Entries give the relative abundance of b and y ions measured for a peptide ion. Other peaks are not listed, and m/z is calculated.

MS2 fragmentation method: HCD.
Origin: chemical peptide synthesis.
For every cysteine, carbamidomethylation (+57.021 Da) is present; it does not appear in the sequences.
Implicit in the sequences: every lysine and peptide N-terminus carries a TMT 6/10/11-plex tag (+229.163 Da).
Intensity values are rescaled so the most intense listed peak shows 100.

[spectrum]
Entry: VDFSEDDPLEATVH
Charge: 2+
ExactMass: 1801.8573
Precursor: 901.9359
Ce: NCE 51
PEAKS
1) 156.077 100 "y1"
2) 255.145 6 "y2"
3) 329.239 20 "b1"
4) 444.266 56 "b2"
5) 591.334 12 "b3"
6) 678.366 8 "b4"
7) 807.409 4 "b5"
8) 922.436 7 "b6"
9) 1037.463 15 "b7"

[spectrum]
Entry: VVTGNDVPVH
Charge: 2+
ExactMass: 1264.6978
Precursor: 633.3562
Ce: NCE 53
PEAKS
1) 156.077 100 "y1"
2) 255.145 7 "y2"
3) 329.239 66 "b1"
4) 352.198 2 "y3"
5) 428.307 35 "b2"
6) 529.355 15 "b3"
7) 586.376 14 "b4"
8) 700.419 10 "b5"
9) 815.446 25 "b6"

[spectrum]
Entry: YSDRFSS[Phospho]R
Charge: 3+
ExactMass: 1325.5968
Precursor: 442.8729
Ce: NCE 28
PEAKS
1) 175.119 30 "y1"
2) 376.200 64 "b4(2+)"
3) 393.234 16 "b1"
4) 449.735 13 "b5(2+)"
5) 480.266 21 "b2"
6) 595.292 100 "b3"

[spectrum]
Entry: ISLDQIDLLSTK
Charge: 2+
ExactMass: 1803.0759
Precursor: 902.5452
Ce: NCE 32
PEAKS
1) 343.254 67 "b1"
2) 376.276 36 "y1"
3) 430.286 30 "b2"
4) 477.323 30 "y2"
5) 543.370 22 "b3"
6) 564.355 64 "y3"
7) 658.397 100 "b4"
8) 677.440 27 "y4"
9) 786.456 29 "b5"
10) 790.524 60 "y5"
11) 899.540 20 "b6"
12) 905.551 29 "y6"
13) 1014.567 47 "b7"
14) 1018.635 12 "y7"
15) 1127.651 17 "b8"
16) 1146.693 33 "y8"
17) 1240.735 17 "b9"
18) 1261.720 13 "y9"
19) 1327.767 5 "b10"
20) 1374.804 6 "y10"
21) 1428.815 2 "b11"
22) 1461.836 23 "y11"

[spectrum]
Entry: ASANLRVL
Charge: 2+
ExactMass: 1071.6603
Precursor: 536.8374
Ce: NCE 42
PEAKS
1) 132.102 5 "y1"
2) 231.170 13 "y2"
3) 301.207 19 "b1"
4) 387.271 8 "y3"
5) 388.239 19 "b2"
6) 421.756 52 "b6(2+)"
7) 459.276 35 "b3"
8) 471.290 3 "b7(2+)"
9) 500.355 6 "y4"
10) 573.319 100 "b4"
11) 614.398 4 "y5"
12) 686.403 30 "b5"
13) 772.468 19 "y7"

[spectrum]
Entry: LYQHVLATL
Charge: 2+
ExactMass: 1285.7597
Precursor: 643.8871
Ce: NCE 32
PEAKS
1) 233.150 7 "y2"
2) 304.187 1 "y3"
3) 343.254 2 "b1"
4) 386.221 100 "b4(2+)"
5) 435.755 69 "b5(2+)"
6) 492.297 38 "b6(2+)"
7) 506.318 2 "b2"
8) 527.816 26 "b7(2+)"
9) 578.340 6 "b8(2+)"
10) 634.376 26 "b3"
11) 771.435 16 "b4"
12) 870.503 7 "b5"
13) 983.588 2 "b6"

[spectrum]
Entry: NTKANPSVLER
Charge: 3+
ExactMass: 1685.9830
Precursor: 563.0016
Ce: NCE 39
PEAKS
1) 175.119 100 "y1"
2) 304.162 14 "y2"
3) 344.213 4 "b1"
4) 401.763 4 "b3(2+)"
5) 417.246 15 "y3"
6) 437.282 5 "b4(2+)"
7) 494.303 20 "b5(2+)"
8) 516.314 2 "y4"
9) 542.829 2 "b6(2+)"
10) 586.345 20 "b7(2+)"
11) 603.346 1 "y5"
12) 621.872 6 "y9(2+)"
13) 635.880 9 "b8(2+)"
14) 672.396 4 "y10(2+)"
15) 692.422 5 "b9(2+)"
16) 700.399 8 "y6"
17) 756.943 7 "b10(2+)"
18) 814.442 2 "y7"
19) 885.479 2 "y8"